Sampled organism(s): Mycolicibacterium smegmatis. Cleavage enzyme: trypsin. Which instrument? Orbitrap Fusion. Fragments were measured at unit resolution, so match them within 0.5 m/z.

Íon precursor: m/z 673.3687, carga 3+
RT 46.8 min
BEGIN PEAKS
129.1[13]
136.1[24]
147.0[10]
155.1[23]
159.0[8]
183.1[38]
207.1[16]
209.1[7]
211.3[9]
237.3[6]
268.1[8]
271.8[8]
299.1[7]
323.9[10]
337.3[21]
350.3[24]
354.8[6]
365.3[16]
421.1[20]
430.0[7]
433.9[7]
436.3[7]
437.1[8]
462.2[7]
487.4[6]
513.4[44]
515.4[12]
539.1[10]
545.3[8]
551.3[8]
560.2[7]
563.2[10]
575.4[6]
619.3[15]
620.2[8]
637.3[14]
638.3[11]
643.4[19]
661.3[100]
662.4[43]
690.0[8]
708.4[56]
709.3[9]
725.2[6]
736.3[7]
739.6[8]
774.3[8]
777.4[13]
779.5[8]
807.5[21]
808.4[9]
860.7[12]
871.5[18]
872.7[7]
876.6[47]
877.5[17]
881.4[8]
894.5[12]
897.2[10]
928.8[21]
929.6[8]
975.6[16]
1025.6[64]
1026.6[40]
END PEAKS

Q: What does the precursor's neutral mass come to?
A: 2017.084 Da; that is (m/z − 1.00728) times 3.

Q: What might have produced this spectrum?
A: VLHASEAVSVPGPIPTSGTAK - 99%

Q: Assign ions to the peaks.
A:
m/z 147.0: y1
m/z 661.3: y7
m/z 774.3: y8
m/z 871.5: y9
m/z 436.3: y9^2+
m/z 1025.6: y11
m/z 513.4: y11^2+
m/z 563.2: y12^2+
m/z 350.3: b3
m/z 421.1: b4
m/z 211.3: b4^2+
m/z 637.3: b6
m/z 708.4: b7
m/z 354.8: b7^2+
m/z 807.5: b8
m/z 894.5: b9
m/z 129.1: y1-H2O
m/z 643.4: y7-H2O
m/z 619.3: b6-H2O
m/z 975.6: b10-H2O
m/z 779.5: a8
m/z 620.2: b6-H2O iso1
m/z 662.4: y7 iso1
m/z 709.3: b7 iso1
m/z 808.4: b8 iso1
m/z 872.7: y9 iso1
m/z 1026.6: y11 iso1

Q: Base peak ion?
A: It is y7 at m/z 661.3: the last 7 residues (PTSGTAK), charge 1+.

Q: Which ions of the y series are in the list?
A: y1, y7, y8, y9, y11 and y12.

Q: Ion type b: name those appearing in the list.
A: b3, b4, b6, b7, b8 and b9.